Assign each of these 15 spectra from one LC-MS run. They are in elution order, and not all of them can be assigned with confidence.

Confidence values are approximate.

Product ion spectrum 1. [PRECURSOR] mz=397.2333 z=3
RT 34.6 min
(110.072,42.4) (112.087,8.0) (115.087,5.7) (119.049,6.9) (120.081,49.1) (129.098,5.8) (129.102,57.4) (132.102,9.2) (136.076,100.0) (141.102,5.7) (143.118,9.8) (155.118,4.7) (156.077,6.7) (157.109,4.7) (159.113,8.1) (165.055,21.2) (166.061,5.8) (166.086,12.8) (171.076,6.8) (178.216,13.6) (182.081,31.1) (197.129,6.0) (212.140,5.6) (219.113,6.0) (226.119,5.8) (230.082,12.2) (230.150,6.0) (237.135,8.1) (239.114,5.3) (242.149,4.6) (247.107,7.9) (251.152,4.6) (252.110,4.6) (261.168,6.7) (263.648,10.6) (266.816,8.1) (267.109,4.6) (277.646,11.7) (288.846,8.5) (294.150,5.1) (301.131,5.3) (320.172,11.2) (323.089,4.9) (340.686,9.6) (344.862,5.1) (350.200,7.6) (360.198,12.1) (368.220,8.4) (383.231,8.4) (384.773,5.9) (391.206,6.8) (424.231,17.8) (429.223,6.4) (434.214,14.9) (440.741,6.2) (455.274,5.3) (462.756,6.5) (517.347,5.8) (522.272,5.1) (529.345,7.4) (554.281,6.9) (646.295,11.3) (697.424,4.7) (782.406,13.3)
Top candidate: not identified

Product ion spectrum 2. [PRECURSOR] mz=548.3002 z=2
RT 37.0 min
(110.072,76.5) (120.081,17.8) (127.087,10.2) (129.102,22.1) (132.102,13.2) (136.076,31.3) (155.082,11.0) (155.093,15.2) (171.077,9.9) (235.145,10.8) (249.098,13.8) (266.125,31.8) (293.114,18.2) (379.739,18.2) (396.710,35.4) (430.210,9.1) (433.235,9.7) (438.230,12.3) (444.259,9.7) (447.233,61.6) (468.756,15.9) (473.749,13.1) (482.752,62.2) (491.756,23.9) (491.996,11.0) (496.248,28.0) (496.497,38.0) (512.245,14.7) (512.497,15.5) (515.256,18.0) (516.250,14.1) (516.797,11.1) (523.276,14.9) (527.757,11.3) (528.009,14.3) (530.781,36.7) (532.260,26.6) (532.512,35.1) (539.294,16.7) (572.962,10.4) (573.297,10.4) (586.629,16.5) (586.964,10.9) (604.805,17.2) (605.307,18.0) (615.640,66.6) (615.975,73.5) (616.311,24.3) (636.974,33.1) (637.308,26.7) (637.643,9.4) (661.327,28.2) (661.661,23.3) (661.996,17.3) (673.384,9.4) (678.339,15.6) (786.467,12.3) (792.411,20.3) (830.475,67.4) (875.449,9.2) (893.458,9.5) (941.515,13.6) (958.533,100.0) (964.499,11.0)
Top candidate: HQQRLETAL (99%)
PTMs: none; Molecular formula: C46H78N16O15; Precursor error: +2.4 ppm; Protein match: Microtubule-actin cross-linking factor 1, isoforms 6/7 (MACF1, O94854)
Interpreted peaks: 110.072 -> immonium H | 132.102 -> y1 | 249.098 -> b2-NH3 | 266.125 -> b2 | 396.710 -> b6++ | 438.230 -> b7-H2O++ | 447.233 -> b7++ | 473.749 -> b8-H2O++ | 482.752 -> b8++ | 539.294 -> parent-H2O++ | 792.411 -> b6 | 830.475 -> y7 | 875.449 -> b7-H2O | 893.458 -> b7 | 941.515 -> y8-NH3 | 958.533 -> y8 | 964.499 -> b8

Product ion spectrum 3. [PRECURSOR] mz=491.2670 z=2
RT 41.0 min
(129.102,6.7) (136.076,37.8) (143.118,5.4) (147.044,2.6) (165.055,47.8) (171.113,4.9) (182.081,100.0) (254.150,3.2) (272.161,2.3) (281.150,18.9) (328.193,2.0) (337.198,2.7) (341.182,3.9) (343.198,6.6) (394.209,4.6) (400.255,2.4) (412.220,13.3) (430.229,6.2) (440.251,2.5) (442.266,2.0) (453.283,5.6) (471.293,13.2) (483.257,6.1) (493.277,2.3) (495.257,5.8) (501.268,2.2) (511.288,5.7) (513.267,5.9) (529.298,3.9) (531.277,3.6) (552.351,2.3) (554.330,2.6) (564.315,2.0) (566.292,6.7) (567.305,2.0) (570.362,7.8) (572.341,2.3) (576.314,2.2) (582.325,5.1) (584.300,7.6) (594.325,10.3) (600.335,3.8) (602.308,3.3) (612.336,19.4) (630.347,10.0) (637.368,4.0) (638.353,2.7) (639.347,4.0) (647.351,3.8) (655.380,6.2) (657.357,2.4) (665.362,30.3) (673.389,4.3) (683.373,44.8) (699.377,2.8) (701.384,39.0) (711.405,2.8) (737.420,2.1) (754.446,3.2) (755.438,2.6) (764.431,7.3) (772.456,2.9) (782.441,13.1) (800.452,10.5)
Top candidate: VATGLSTAVY (98%)
PTMs: none; Molecular formula: C44H72N10O15; Precursor error: +1.6 ppm; Protein match: PHD and RING finger domain-containing protein 1 (PHRF1, Q9P1Y6)
Interpreted peaks: 136.076 -> immonium Y | 143.118 -> a2 | 171.113 -> b2 | 182.081 -> y1 | 254.150 -> b3-H2O | 272.161 -> b3 | 281.150 -> y2 | 343.198 -> int. ATGL | 442.266 -> b5 | 511.288 -> b6-H2O | 529.298 -> b6 | 612.336 -> b7-H2O | 630.347 -> b7 | 673.389 -> a8 | 683.373 -> b8-H2O | 701.384 -> b8 | 772.456 -> a9 | 782.441 -> b9-H2O | 800.452 -> b9

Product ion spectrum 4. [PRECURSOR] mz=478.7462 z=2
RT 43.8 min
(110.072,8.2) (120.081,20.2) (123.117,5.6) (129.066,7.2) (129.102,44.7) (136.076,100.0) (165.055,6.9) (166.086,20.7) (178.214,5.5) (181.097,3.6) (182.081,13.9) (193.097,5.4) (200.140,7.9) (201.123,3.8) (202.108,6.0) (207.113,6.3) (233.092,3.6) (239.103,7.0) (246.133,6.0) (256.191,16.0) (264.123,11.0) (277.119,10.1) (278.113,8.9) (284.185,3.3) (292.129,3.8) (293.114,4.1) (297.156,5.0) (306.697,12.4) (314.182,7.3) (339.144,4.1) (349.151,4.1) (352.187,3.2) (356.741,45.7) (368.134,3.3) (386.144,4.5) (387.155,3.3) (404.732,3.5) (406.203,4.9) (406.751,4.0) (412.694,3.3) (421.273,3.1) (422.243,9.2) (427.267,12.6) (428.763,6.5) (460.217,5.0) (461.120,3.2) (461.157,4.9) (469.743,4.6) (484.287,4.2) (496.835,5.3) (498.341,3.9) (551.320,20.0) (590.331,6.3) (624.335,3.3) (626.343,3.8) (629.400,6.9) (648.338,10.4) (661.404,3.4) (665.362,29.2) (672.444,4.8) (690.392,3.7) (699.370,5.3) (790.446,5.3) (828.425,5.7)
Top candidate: GAYNAKIGY (99%)
PTMs: none; Molecular formula: C44H65N11O13; Precursor error: +1.6 ppm; Protein match: Actin-related protein 6 (ACTR6, Q9GZN1)
Interpreted peaks: 129.066 -> b2 | 136.076 -> immonium Y | 182.081 -> y1 | 239.103 -> y2 | 292.129 -> b3 | 314.182 -> int. NAK | 349.151 -> int. AYN | 352.187 -> y3 | 406.203 -> y7-NH3++ | 427.267 -> int. NAKI | 469.743 -> parent-H2O++ | 551.320 -> y5 | 648.338 -> y6-NH3 | 665.362 -> y6 | 828.425 -> y7

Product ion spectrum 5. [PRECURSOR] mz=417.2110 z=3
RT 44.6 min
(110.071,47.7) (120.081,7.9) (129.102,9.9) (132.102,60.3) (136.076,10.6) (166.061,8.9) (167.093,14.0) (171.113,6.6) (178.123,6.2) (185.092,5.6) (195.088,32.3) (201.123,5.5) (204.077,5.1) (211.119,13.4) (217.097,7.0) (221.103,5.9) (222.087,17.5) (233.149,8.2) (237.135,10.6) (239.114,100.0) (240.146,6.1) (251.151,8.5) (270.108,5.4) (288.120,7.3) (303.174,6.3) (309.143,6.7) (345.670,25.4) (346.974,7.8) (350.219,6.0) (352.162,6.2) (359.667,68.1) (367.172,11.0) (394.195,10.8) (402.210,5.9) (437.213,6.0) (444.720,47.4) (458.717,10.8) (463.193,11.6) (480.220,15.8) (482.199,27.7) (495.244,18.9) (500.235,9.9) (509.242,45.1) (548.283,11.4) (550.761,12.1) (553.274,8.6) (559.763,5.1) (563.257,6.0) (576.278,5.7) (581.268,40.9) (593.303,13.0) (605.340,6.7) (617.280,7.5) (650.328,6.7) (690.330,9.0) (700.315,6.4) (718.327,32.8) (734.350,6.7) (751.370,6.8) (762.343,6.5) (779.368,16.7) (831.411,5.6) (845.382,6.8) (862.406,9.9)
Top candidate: THQDVHLGETL (99%)
PTMs: none; Molecular formula: C53H84N16O19; Precursor error: +1.0 ppm; Protein match: Ubiquitin carboxyl-terminal hydrolase isozyme L5 (UCHL5, Q9Y5K5)
Interpreted peaks: 110.071 -> immonium H | 132.102 -> y1 | 171.113 -> int. LG | 211.119 -> a2 | 221.103 -> b2-H2O | 233.149 -> y2 | 237.135 -> int. VH | 239.114 -> b2 | 251.151 -> int. HL | 270.108 -> int. GET-H2O | 288.120 -> int. GET | 350.219 -> int. VHL | 352.162 -> int. DVH | 359.667 -> b6++ | 367.172 -> b3 | 437.213 -> int. HLGE | 444.720 -> b8++ | 480.220 -> int. HQDV | 482.199 -> b4 | 500.235 -> b9-H2O++ | 509.242 -> b9++ | 550.761 -> b10-H2O++ | 553.274 -> a5 | 559.763 -> b10++ | 563.257 -> b5-H2O | 581.268 -> b5 | 690.330 -> a6 | 700.315 -> b6-H2O | 718.327 -> b6 | 831.411 -> b7

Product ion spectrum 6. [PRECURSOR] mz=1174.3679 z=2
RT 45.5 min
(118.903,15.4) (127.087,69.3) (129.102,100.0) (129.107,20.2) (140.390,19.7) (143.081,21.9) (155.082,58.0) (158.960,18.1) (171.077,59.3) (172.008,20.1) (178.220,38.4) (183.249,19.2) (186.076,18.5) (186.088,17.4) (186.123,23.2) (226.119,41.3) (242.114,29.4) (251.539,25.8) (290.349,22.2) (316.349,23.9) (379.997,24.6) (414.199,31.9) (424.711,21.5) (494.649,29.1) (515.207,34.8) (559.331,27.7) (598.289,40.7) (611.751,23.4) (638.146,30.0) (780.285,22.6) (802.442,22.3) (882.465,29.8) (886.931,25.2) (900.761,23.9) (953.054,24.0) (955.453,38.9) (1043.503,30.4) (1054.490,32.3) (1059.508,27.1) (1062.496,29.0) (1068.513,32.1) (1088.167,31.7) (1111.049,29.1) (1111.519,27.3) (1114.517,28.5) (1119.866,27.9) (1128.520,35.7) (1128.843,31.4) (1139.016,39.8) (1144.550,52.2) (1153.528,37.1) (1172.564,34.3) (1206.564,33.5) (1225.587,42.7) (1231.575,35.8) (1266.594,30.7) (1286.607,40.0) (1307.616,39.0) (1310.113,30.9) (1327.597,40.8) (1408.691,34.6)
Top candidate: no confident match

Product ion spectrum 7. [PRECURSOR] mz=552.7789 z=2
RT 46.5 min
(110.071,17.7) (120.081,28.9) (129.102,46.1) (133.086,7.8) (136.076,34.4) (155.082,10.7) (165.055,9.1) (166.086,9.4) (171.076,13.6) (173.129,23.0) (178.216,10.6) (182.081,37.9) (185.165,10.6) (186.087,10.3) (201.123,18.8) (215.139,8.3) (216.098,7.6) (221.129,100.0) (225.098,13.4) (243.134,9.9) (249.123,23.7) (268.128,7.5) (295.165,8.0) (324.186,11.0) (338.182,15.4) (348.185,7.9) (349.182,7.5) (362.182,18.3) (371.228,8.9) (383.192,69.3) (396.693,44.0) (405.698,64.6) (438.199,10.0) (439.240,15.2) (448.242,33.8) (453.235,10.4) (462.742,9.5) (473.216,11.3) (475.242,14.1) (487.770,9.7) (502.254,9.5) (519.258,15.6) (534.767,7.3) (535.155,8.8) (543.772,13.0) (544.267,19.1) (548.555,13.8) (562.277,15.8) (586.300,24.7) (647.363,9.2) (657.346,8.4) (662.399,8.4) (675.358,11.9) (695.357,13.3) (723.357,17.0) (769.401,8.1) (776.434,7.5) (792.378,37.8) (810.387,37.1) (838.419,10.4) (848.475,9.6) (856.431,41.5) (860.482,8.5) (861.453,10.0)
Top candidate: TFSHIHSIY (99%)
PTMs: none; Molecular formula: C52H73N13O14; Precursor error: +2.9 ppm; Protein match: Glucose-6-phosphatase catalytic subunit 1 (G6PC1, P35575)
Interpreted peaks: 110.071 -> immonium H | 120.081 -> immonium F | 136.076 -> immonium Y | 173.129 -> int. SI-CO | 182.081 -> y1 | 201.123 -> int. SI | 221.129 -> a2 | 225.098 -> int. SH | 249.123 -> b2 | 295.165 -> y2 | 338.182 -> int. SHI | 362.182 -> b6++ | 396.693 -> b7-H2O++ | 405.698 -> b7++ | 453.235 -> b8-H2O++ | 473.216 -> b4 | 475.242 -> int. SHIH | 502.254 -> y8++ | 519.258 -> y4 | 543.772 -> parent-H2O++ | 544.267 -> parent-NH3++ | 586.300 -> b5 | 723.357 -> b6 | 769.401 -> y6 | 792.378 -> b7-H2O | 810.387 -> b7 | 838.419 -> y7-H2O | 856.431 -> y7

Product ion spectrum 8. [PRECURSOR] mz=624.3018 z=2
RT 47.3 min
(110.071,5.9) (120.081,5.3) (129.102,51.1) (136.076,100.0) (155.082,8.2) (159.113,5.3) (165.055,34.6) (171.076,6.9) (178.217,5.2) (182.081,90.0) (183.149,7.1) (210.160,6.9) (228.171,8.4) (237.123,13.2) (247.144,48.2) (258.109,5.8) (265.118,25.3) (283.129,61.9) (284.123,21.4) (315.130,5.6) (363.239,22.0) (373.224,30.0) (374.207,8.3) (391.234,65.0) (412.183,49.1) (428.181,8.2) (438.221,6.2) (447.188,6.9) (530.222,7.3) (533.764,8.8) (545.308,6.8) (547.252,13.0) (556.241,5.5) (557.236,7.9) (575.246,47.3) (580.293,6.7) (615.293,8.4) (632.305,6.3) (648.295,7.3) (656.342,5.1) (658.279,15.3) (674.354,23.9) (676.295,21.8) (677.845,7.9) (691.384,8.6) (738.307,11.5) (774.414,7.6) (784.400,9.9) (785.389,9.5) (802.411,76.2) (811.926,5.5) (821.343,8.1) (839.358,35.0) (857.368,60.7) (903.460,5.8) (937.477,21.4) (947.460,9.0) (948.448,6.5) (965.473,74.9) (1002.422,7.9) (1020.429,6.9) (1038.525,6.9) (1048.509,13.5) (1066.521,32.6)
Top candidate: KVYPGEQYTY (99%)
PTMs: none; Molecular formula: C59H82N12O18; Precursor error: +1.6 ppm; Protein match: Ceruloplasmin (CP, P00450)
Interpreted peaks: 136.076 -> immonium Y | 155.082 -> int. PG | 182.081 -> y1 | 210.160 -> b2-H2O | 228.171 -> b2 | 258.109 -> int. EQ | 265.118 -> y2-H2O | 283.129 -> y2 | 284.123 -> int. PGE | 315.130 -> int. GEQ | 363.239 -> a3 | 373.224 -> b3-H2O | 374.207 -> b3-NH3 | 391.234 -> b3 | 412.183 -> int. PGEQ | 428.181 -> y3-H2O | 447.188 -> int. YPGE | 533.764 -> b9++ | 545.308 -> b5 | 556.241 -> y4-H2O | 575.246 -> int. PGEQY | 615.293 -> parent-H2O++ | 656.342 -> b6-H2O | 674.354 -> b6 | 676.295 -> int. PGEQYT | 774.414 -> a7 | 784.400 -> b7-H2O | 785.389 -> b7-NH3 | 802.411 -> b7 | 839.358 -> y7-H2O | 857.368 -> y7 | 937.477 -> a8 | 947.460 -> b8-H2O | 948.448 -> b8-NH3 | 965.473 -> b8 | 1002.422 -> y8-H2O | 1020.429 -> y8 | 1038.525 -> a9 | 1048.509 -> b9-H2O | 1066.521 -> b9

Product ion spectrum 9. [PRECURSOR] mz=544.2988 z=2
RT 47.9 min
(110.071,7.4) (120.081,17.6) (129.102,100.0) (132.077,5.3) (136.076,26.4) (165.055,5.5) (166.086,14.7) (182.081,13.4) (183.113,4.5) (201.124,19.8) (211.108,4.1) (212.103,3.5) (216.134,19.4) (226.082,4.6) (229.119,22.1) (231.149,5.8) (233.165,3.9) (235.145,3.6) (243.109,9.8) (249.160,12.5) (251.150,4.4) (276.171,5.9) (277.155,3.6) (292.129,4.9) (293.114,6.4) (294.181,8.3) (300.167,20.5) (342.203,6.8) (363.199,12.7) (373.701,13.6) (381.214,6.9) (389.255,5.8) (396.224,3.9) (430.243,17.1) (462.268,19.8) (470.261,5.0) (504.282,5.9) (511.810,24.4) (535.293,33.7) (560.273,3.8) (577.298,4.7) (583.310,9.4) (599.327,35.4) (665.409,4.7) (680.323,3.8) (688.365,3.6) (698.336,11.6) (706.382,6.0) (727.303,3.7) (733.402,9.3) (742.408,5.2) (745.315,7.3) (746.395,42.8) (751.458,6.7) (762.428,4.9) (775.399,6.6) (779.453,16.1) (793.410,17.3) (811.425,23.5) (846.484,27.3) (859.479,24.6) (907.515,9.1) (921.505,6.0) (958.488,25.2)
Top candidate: EVIFHVSTR (99%)
PTMs: none; Molecular formula: C49H78N14O14; Precursor error: +0.8 ppm
Interpreted peaks: 110.071 -> immonium H | 120.081 -> immonium F | 201.124 -> a2 | 211.108 -> b2-H2O | 229.119 -> b2 | 300.167 -> y5++ | 342.203 -> b3 | 363.199 -> y3 | 373.701 -> y6++ | 430.243 -> y7++ | 462.268 -> y4 | 535.293 -> parent-H2O++ | 599.327 -> y5 | 746.395 -> y6 | 859.479 -> y7
Apparently also in the isolation window: KFIDTTSKF, charge 2, m/z 543.79; its peaks: 166.086 -> y1 | 276.171 -> b2 | 294.181 -> y2 | 381.214 -> y3 | 389.255 -> b3 | 504.282 -> b4 | 583.310 -> y5 | 698.336 -> y6 | 706.382 -> b6 | 793.410 -> b7 | 811.425 -> y7 | 921.505 -> b8 | 958.488 -> y8

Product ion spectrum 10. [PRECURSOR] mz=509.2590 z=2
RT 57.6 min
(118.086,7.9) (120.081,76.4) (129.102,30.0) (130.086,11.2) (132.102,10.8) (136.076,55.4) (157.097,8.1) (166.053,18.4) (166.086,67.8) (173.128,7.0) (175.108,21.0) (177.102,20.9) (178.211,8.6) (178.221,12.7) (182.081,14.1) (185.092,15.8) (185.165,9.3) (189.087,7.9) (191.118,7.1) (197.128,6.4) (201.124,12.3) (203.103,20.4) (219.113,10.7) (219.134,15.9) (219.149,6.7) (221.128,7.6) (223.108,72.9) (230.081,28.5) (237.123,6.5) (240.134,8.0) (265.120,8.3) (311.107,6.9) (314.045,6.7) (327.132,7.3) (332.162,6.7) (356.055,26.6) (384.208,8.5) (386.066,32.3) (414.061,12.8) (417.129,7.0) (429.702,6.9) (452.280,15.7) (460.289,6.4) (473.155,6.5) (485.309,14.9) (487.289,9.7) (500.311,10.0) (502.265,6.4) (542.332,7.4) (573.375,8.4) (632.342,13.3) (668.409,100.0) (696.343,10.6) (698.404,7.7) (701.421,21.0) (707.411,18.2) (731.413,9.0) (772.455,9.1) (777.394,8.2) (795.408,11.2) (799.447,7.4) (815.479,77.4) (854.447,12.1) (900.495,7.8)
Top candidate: YM(ox)KSLGVGF (80%)
Interpreted peaks: 120.081 -> immonium F | 136.076 -> immonium Y | 166.086 -> y1 | 223.108 -> y2 | 311.107 -> b2 | 632.342 -> b6-CH4SO | 696.343 -> b6 | 707.411 -> y7 | 731.413 -> b7-CH4SO | 777.394 -> b7-H2O | 795.408 -> b7 | 854.447 -> y8

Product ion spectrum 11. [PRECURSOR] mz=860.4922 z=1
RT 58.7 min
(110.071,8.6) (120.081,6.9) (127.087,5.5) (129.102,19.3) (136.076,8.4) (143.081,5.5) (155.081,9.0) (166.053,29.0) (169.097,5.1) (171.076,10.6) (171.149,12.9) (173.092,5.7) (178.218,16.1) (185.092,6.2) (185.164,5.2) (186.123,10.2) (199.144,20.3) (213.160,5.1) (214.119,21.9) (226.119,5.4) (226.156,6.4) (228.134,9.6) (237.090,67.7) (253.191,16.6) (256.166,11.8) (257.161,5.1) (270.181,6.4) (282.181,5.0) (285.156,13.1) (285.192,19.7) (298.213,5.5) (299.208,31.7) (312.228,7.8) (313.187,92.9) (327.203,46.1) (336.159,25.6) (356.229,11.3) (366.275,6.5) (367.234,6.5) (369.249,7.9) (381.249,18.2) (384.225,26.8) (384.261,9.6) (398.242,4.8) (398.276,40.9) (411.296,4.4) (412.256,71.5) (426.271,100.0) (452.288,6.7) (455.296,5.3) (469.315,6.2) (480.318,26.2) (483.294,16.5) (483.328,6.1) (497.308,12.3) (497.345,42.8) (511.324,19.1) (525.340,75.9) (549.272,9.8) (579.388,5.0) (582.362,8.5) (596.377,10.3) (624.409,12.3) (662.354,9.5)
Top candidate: VVIGGVVAM(ox) (99%)
PTMs: oxidation on M9; Molecular formula: C38H69N9O11S; Precursor error: +1.4 ppm; Protein match: Interferon alpha-inducible protein 27, mitochondrial (IFI27, P40305)
Interpreted peaks: 166.053 -> y1 | 171.149 -> a2 | 173.092 -> y2-CH4SO | 199.144 -> b2 | 214.119 -> int. GGV | 228.134 -> int. IGG | 237.090 -> y2 | 256.166 -> int. GVV | 270.181 -> int. VIG | 312.228 -> b3 | 313.187 -> int. GGVV | 327.203 -> int. VIGG | 336.159 -> y3 | 369.249 -> b4 | 398.276 -> a5 | 426.271 -> b5 | 497.345 -> a6 | 525.340 -> b6 | 549.272 -> y6 | 624.409 -> b7 | 662.354 -> y7

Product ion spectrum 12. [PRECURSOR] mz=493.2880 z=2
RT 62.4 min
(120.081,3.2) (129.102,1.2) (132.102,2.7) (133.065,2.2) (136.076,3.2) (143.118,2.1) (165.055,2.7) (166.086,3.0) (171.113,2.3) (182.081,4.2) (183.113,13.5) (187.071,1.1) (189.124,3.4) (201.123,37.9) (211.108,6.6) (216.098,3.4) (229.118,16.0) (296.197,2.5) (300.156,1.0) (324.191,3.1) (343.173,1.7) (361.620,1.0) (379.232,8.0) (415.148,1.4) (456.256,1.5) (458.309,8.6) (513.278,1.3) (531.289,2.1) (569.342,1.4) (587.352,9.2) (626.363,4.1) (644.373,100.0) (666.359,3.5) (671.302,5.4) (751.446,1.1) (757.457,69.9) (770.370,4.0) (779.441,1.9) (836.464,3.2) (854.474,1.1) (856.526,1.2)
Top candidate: EVIGERLGI (99%)
PTMs: none; Molecular formula: C43H76N12O14; Precursor error: +1.1 ppm; Protein match: Glycerol-3-phosphate dehydrogenase [NAD(+)], cytoplasmic (GPD1, P21695)
Interpreted peaks: 132.102 -> y1 | 171.113 -> y2-H2O | 187.071 -> int. GE | 189.124 -> y2 | 201.123 -> a2 | 211.108 -> b2-H2O | 229.118 -> b2 | 300.156 -> int. IGE | 324.191 -> b3-H2O | 343.173 -> int. GER | 379.232 -> y7++ | 456.256 -> int. IGER | 458.309 -> y4 | 569.342 -> y5-H2O | 587.352 -> y5 | 626.363 -> y6-H2O | 644.373 -> y6 | 666.359 -> b6-H2O | 757.457 -> y7 | 779.441 -> b7-H2O | 836.464 -> b8-H2O | 854.474 -> b8 | 856.526 -> y8

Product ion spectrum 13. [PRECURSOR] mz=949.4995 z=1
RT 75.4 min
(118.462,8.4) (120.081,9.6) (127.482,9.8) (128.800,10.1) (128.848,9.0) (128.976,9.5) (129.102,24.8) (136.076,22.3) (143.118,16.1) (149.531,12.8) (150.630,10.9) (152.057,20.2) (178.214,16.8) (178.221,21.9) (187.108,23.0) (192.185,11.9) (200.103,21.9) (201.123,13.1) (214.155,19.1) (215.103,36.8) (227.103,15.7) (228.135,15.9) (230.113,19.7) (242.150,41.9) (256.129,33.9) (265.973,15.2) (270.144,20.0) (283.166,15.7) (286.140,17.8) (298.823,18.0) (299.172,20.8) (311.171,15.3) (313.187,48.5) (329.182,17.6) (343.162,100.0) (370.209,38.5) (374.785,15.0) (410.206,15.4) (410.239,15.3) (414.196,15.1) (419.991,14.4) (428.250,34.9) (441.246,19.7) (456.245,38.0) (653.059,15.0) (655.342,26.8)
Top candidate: DVAGIQALY (90%)
PTMs: none; Molecular formula: C43H68N10O14; Precursor error: +0.6 ppm; Protein match: Matrix metalloproteinase-19 (MMP19, Q99542)
Interpreted peaks: 136.076 -> immonium Y | 187.108 -> a2 | 215.103 -> b2 | 228.135 -> int. VAG | 242.150 -> int. AGI | 286.140 -> b3 | 299.172 -> int. GIQ | 313.187 -> int. IQA | 343.162 -> b4 | 370.209 -> int. AGIQ | 428.250 -> a5 | 456.245 -> b5 | 655.342 -> b7

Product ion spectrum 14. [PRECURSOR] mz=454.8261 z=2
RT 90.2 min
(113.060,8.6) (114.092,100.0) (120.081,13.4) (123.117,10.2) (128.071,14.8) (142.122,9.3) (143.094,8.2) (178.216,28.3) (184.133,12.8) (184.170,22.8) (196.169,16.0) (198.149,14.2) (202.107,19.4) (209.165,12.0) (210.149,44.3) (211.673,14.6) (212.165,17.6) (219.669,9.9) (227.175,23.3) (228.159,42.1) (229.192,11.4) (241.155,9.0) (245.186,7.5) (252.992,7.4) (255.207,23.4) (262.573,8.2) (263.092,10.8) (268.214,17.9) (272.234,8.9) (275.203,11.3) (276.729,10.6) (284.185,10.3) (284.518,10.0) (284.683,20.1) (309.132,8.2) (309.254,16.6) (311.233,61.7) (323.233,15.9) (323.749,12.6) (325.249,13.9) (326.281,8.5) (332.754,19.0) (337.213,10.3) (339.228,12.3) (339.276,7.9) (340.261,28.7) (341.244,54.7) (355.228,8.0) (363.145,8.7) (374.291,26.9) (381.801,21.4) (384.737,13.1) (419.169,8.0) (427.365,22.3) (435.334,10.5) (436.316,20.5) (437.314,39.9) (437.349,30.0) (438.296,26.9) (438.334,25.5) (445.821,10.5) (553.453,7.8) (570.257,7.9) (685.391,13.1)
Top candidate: no reliable match

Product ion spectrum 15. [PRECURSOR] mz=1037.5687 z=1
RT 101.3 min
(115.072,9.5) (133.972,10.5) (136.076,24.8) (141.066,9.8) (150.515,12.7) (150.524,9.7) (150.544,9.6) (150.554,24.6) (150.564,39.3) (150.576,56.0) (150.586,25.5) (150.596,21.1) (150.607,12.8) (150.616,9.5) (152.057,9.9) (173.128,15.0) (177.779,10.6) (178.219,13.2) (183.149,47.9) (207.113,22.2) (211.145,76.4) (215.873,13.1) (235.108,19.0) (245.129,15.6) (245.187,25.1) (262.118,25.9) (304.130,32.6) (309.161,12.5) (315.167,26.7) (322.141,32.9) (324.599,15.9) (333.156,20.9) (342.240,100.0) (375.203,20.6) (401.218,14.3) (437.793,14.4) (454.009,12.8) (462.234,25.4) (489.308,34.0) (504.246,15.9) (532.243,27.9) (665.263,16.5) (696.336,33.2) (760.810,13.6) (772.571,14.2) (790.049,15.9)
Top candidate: AYSLNFPLL (99%)
PTMs: none; Molecular formula: C51H76N10O13; Precursor error: +2.0 ppm; Protein match: Alpha-mannosidase 2C1 (MAN2C1, Q9NTJ4)
Interpreted peaks: 136.076 -> immonium Y | 207.113 -> a2 | 235.108 -> b2 | 245.187 -> y2 | 315.167 -> int. SLN | 322.141 -> b3 | 342.240 -> y3 | 375.203 -> int. LNF | 462.234 -> int. SLNF | 489.308 -> y4 | 532.243 -> b5-NH3 | 696.336 -> b6

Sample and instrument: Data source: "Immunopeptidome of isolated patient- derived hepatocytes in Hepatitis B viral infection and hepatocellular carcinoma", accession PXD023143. The sample analysed here came from Homo sapiens. Recorded for this sample: extract: HLA-I bound peptides (immunoprecipitation). Digestion protocol: none (no protease). Acquisition: HCD on Orbitrap Fusion Lumos.